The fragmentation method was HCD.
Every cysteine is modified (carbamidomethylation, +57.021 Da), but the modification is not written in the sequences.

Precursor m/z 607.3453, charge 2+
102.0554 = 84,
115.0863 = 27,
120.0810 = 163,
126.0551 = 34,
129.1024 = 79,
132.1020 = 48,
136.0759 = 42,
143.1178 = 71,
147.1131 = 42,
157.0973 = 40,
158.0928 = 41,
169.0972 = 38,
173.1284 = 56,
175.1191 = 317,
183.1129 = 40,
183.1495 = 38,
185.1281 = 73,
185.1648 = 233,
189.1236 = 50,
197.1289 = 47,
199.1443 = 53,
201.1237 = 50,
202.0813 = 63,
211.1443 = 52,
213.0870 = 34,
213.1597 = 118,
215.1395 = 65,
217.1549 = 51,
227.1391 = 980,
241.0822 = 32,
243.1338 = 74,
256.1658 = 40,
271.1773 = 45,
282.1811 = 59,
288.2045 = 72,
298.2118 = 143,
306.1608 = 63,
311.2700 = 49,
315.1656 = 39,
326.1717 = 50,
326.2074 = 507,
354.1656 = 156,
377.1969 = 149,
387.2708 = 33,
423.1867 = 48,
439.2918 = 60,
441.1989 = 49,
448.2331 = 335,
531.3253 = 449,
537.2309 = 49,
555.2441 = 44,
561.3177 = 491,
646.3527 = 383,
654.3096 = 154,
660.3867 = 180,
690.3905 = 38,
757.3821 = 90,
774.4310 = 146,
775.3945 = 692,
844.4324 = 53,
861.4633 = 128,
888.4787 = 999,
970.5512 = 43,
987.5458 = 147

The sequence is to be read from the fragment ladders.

With m/z 607.3453 and charge 2+, the precursor has a neutral mass of 1212.676 Da.

Here is the y series, read from the C-terminus and starting from water plus a proton (19.018):
y1 175.1191: +156.1013 = R
y2 288.2045: +113.0854 = L/I
y3 387.2708: +99.0663 = V
y5 531.3253: +144.0545 = a gap consistent with G + S
y6 646.3527: +115.0274 = D
y7 775.3945: +129.0418 = E
y8 888.4787: +113.0842 = L/I
y9 987.5458: +99.0671 = V
Step from the final y ion to the whole peptide (MH+): 226.14 = a gap, not read here

b ions read from the N-terminal end; the starting point is a proton (1.007):
b ion 227.1391: +226.1318 = a gap, not read here
b ion 326.2074: +99.0683 = V
b ion 439.2918: +113.0844 = L/I

Putting the steps together: [226.1318 Da]VLED[144.0545 Da]VLR. This is not a full sequence. L stands for leucine or isoleucine, which have the same mass.

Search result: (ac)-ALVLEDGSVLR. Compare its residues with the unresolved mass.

(ac)-AL accounts for the 226.1318 gap (calc. 226.132).
GS accounts for the 144.0545 gap (calc. 144.053).
Its calculated mass is 1212.671 Da, and the precursor gives 1212.676.

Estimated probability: 0.99
Peak identities: 175.12: y(1); 288.20: y(2); 387.27: y(3); 531.33: y(5); 646.35: y(6); 775.39: y(7); 888.48: y(8); 987.55: y(9); 227.14: b(2); 326.21: b(3); 439.29: b(4); 158.09: y(1)-NH3; 271.18: y(2)-NH3; 315.17: y(6)-NH3²⁺; 757.38: y(7)-H2O; 199.14: a(2); 298.21: a(3); 185.16: internal LV-CO; 213.16: internal LV; 215.14: internal LE-CO; 243.13: internal LE; 102.06: imm. E